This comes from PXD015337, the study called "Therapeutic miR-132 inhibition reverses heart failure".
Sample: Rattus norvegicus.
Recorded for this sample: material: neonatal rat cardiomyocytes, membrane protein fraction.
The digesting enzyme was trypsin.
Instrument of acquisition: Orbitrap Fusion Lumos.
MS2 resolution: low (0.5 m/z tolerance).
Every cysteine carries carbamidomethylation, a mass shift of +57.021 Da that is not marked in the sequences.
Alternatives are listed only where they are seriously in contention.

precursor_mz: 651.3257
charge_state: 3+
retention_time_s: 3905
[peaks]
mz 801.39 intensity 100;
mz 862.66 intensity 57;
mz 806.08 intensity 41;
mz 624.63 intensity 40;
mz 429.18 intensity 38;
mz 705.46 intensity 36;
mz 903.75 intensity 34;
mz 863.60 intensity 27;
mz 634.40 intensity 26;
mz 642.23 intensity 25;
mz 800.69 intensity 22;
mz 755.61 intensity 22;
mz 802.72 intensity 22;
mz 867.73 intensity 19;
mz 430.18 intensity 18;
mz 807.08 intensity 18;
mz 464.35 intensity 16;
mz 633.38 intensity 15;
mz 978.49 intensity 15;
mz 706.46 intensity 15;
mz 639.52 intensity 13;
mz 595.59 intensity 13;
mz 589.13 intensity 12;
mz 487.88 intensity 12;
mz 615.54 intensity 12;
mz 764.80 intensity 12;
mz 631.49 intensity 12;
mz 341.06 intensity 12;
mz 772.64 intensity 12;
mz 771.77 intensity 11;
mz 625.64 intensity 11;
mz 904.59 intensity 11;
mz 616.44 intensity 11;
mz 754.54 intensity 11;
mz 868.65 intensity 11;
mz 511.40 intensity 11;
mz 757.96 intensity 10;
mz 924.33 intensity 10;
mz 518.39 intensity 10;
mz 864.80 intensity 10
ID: KMGFPSNIVDSAAENMIK
Est. probability: 0.90
Mods: none; Elemental formula: C84H138N22O27S2; Calculated mass: 1950.9543 Da; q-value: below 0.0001; Precursor neutral mass: 1950.955 Da
Fragment assignments:
634.40	y5
705.46	y6
978.49	y9
464.35	b4
487.88	b9^2
589.13	b11^2
624.63	b12^2
903.75	b17^2
615.54	b12-H2O^2
772.64	b15-H2O^2
706.46	y6+i